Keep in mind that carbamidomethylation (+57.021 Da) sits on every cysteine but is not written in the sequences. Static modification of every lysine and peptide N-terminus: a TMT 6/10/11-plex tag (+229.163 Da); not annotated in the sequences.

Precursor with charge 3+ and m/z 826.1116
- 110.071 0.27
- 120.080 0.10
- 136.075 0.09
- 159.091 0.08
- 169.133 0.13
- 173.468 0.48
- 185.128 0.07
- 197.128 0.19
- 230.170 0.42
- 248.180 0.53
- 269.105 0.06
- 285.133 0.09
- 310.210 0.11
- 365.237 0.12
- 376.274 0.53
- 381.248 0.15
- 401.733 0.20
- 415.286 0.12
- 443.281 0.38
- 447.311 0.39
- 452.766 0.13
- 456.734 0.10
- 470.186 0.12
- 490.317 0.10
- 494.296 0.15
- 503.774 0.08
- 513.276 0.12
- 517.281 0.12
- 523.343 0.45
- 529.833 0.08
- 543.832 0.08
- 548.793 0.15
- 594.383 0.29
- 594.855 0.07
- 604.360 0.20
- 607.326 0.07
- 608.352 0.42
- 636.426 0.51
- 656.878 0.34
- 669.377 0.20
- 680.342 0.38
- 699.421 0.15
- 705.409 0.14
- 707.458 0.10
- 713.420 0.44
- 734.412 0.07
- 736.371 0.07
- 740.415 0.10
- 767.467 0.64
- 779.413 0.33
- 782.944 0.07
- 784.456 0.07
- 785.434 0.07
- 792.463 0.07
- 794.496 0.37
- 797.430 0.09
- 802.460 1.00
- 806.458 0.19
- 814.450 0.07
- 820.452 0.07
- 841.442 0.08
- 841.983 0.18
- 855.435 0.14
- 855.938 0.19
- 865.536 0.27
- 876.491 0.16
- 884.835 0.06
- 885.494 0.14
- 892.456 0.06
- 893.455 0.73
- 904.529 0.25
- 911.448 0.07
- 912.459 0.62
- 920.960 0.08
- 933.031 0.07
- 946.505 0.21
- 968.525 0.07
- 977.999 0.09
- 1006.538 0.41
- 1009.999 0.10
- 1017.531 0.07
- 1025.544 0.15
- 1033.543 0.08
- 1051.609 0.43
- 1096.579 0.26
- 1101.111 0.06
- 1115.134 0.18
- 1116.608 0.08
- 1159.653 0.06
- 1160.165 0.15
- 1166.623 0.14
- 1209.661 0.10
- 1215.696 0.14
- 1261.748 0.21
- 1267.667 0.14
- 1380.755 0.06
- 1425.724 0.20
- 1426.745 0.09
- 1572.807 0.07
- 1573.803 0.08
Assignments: y1 = 376.274, y2 = 523.343, y3 = 636.426, y4 = 767.467, y5 = 904.529, y5++ = 452.766, y7 = 1166.623, y8 = 1267.667, y9 = 1380.755, y11++ = 782.944, y16++ = 1017.531, b3 = 443.281, b5 = 669.377, b6 = 740.415, b7 = 797.430, b8 = 912.459, b9 = 1025.544, b10 = 1096.579, b11 = 1209.661, b14 = 1572.807, b15++ = 855.435, b16++ = 920.960, a3 = 415.286, int(PEAGD) = 470.186, Imm-H = 110.071, Imm-F = 120.080, intact tag = 230.170, b15++ isotope = 855.938, b14 isotope = 1573.803
Suggested sequence: GGVPEAGDLALTDFHMIFK
P(correct): 0.99
Molecular formula: C108[13C]8H180N24[15N]2O31S; Mass error: -4.4 ppm; Protein match: Myotubularin phosphatase domain-containing protein (CTHT_0026370, G0S6I8); Organism: Chaetomium thermophilum

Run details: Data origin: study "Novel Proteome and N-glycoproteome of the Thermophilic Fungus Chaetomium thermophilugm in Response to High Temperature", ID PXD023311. Source organism: Thermochaetoides thermophila. Sample conditions: strain: CGMCC 3.17990; material: mycelium; medium: CCM medium; time: 3 days growth; temperature: 30, 50 and 55 °C mixed in one TMT set; fraction: 7. Proteins were digested with trypsin. Fragmentation was carried out by HCD, with Q Exactive Plus as the instrument.